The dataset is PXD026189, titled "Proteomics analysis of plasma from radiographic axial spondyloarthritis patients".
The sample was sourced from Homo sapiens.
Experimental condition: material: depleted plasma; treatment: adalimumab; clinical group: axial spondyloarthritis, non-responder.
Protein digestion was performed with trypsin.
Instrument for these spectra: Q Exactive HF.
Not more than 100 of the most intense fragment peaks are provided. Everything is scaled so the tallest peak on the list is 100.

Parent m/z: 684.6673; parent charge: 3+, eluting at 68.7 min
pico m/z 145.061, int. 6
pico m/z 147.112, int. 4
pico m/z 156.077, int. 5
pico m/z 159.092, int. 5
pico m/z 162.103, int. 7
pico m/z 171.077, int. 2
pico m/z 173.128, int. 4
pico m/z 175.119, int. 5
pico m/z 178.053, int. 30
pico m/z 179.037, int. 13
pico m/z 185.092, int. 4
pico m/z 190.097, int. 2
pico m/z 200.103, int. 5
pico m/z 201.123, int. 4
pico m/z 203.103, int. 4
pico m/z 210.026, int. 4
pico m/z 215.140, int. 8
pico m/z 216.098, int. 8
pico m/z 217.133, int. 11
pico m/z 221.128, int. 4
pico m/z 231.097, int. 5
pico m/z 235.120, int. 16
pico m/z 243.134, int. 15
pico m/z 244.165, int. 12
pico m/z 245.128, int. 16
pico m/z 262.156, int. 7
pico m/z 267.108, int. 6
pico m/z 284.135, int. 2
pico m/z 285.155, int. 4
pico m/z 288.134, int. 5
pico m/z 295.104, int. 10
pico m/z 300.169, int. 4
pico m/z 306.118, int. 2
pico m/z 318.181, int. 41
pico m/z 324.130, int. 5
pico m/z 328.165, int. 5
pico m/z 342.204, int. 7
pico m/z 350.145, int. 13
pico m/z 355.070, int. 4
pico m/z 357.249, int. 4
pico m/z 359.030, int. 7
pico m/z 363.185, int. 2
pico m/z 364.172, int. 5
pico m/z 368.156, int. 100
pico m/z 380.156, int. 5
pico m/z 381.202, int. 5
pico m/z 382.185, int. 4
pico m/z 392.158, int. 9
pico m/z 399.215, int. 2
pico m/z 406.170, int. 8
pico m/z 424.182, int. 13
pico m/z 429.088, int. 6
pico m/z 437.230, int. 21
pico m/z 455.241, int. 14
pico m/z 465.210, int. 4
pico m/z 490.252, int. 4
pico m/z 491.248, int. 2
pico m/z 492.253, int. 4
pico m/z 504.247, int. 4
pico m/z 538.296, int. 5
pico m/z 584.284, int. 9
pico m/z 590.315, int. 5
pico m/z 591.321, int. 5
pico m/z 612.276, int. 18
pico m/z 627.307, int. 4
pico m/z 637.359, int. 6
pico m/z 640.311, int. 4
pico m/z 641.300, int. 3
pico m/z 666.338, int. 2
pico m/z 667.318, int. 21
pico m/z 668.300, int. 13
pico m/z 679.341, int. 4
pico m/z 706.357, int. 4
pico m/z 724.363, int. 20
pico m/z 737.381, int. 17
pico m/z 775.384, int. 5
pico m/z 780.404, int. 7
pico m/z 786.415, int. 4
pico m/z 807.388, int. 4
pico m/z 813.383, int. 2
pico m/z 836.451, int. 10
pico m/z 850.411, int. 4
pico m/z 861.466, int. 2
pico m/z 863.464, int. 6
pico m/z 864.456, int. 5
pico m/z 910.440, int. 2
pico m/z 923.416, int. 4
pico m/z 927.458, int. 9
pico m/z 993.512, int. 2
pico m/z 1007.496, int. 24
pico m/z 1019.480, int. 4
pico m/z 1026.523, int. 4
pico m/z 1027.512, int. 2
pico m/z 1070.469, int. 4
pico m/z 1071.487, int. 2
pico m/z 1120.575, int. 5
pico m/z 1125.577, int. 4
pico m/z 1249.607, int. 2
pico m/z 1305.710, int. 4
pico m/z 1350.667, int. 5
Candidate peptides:
1. SGAQATWTELPWPHEKVD, probability 90%
Modifications: none
Chemical formula: C93H134N24O29
Intensity explained: 14%
Protein: Hemopexin (HPX, P02790)
Cleavage: one end was not made by the enzyme
Stretches of unproven order: S1-G2, Q4-W7, E15-D18
Interpreted peaks:
| m/z | ion |
|---|---|
| 145.061 | b2 |
| 159.092 | imm. W |
| 216.098 | b3 |
| 490.252 | y4 |
| 504.247 | y8(2+) |
| 627.307 | y5 |
| 667.318 | y11-NH3(2+) |
| 706.357 | y6-H2O |
| 724.363 | y6 |
| 910.440 | y7 |
| 1007.496 | y8 |
| 1120.575 | y9 |
| 1249.607 | y10 |
| 1350.667 | y11 |